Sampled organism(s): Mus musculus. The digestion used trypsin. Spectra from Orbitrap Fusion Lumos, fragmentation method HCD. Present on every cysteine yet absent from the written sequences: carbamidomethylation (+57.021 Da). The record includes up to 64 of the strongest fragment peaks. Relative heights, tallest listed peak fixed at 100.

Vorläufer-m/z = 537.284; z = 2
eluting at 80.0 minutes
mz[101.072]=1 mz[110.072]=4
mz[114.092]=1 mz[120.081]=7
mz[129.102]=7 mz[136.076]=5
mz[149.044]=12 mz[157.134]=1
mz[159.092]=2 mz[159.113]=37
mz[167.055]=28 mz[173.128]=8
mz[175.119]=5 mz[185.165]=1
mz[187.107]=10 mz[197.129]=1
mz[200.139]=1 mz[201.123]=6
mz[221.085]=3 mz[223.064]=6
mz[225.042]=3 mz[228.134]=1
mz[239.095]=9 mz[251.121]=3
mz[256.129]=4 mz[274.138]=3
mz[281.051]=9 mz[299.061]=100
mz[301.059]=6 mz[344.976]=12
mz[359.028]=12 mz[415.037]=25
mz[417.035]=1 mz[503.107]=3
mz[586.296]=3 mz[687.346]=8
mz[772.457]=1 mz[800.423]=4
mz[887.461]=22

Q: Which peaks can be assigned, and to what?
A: 159.113 (a2); 887.461 (y7); 187.107 (b2); 687.346 (y5); 120.081 (immonium F); 175.119 (y1); 136.076 (immonium Y); 800.423 (y6); 256.129 (b3-H2O); 586.296 (y4); 274.138 (b3)

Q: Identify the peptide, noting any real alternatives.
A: SVSLTTFYR - high

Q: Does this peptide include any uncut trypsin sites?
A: It has none.

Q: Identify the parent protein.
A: Protein Jumonji (Jarid2, Q62315), residues 817 to 825.

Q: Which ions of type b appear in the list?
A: b2 and b3.

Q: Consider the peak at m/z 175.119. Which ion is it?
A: m/z 175.119, ion y1, the last residue (R), charge 1+.